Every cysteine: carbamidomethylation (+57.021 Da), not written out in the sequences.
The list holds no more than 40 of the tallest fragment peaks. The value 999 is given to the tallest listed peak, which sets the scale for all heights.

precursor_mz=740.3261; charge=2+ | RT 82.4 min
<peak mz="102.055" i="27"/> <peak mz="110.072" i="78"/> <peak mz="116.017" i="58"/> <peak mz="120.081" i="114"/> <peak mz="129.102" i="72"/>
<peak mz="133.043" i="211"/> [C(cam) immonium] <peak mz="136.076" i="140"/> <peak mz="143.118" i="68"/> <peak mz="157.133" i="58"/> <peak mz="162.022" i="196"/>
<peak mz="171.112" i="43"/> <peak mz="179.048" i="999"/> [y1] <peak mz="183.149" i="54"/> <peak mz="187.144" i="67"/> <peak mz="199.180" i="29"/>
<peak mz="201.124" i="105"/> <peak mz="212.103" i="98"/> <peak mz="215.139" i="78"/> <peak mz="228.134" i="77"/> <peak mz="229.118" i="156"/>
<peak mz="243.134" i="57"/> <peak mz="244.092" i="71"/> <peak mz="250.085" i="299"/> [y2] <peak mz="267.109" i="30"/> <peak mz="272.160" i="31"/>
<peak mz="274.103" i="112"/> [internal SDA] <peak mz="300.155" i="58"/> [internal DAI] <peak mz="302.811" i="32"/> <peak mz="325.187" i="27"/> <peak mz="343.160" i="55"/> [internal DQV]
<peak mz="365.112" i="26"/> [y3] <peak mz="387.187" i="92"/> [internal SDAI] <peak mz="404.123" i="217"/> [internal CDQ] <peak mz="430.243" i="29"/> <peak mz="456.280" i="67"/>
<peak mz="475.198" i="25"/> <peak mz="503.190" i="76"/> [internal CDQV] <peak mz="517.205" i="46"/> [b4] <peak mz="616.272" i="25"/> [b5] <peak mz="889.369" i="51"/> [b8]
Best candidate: ICDQVSDAILDAC, probability 99%
Mods: only the fixed ones
Monoisotopic mass: 1478.6381 Da
Mass error: -0.3 ppm
Bond coverage: 6 of 12
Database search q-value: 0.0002
Order taken from the database: I1-Q4, S6-A8

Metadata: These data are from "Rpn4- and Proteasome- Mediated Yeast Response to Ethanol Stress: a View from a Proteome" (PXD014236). The origin of the sample is Saccharomyces cerevisiae. Experimental condition: medium: YPD. Proteins were cut into peptides with trypsin. MS used: Q Exactive HF.